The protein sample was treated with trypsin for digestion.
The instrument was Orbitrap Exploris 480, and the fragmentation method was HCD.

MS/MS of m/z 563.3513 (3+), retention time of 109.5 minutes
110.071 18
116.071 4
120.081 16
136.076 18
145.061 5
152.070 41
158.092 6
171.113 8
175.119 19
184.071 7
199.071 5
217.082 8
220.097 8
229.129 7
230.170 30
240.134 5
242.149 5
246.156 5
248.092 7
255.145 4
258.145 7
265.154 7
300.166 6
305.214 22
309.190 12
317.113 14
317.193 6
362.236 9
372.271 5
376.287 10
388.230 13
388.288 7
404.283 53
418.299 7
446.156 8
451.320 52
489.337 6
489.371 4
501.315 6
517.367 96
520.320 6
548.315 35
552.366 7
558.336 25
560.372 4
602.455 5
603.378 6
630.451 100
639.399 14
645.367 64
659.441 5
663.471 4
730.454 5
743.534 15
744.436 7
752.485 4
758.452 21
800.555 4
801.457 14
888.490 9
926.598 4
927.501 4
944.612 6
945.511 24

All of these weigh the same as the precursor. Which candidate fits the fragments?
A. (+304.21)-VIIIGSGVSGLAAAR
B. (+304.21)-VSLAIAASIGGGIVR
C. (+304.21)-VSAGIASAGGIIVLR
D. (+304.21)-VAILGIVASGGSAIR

A, peptide (+304.21)-VIIIGSGVSGLAAAR. Matched b and y ions: 17 for A, 5 for B, 2 for C and 2 for D.

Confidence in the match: confident
Annotated peaks: 175.12 is y1 | 246.16 is y2 | 317.19 is y3 | 388.23 is y4 | 501.32 is y5 | 558.34 is y6 | 645.37 is y7 | 744.44 is y8 | 801.46 is y9 | 888.49 is y10 | 945.51 is y11 | 404.28 is b1 | 517.37 is b2 | 630.45 is b3 | 743.53 is b4 | 800.56 is b5 | 944.61 is b7 | 158.09 is y1-NH3 | 229.13 is y2-NH3 | 300.17 is y3-NH3 | 927.50 is y11-H2O | 926.60 is b7-H2O | 376.29 is a1 | 489.37 is a2 | 602.46 is a3 | 145.06 is int. GS | 171.11 is int. IG | 240.13 is int. IGS-H2O | 242.15 is int. GLA | 258.15 is int. IGS | 305.21 is cleaved tag